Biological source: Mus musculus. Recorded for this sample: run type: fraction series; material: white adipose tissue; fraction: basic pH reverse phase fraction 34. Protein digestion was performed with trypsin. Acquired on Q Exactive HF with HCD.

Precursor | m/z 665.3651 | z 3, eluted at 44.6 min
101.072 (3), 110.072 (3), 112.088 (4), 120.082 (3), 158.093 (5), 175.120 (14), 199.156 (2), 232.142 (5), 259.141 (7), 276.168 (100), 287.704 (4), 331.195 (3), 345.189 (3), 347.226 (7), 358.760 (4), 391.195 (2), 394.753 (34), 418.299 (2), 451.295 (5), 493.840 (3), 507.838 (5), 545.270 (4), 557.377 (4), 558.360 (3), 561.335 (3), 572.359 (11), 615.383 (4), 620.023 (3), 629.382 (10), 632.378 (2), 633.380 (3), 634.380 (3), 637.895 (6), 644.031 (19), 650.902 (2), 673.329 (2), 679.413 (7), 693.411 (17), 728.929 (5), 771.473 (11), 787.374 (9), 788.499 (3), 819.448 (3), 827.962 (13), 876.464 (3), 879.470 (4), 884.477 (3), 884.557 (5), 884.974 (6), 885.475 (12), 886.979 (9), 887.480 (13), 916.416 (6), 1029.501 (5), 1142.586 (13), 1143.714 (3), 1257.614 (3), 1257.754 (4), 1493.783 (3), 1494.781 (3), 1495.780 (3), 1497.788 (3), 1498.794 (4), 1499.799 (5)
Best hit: [TMTpro]-IRVDILENQAM[Oxidation]DTR (very high)
Modifications: a TMTpro tag on the N-terminus and oxidation on M11
Species: Mus musculus
Observed mass: 1993.073 Da
Order not fixed by the main ion series: V3-D4
Annotated peaks:
175.12 → y1
276.17 → y2
391.20 → y3
418.30 → b1
287.70 → b2^2+
788.50 → b4
394.75 → b4^2+
451.30 → b5^2+
507.84 → b6^2+
1143.71 → b7
572.36 → b7^2+
1257.75 → b8
629.38 → b8^2+
693.41 → b9^2+
728.93 → b10^2+
158.09 → y1-17
259.14 → y2-17
545.27 → y5-64
673.33 → y6-64
787.37 → y7-64
916.42 → y8-64
1029.50 → y9-64
1142.59 → y10-64
1257.61 → y11-64
557.38 → b2-17
771.47 → b4-17
884.56 → b5-17
644.03 → precursor-64^3+
101.07 → imm Q
112.09 → imm R-17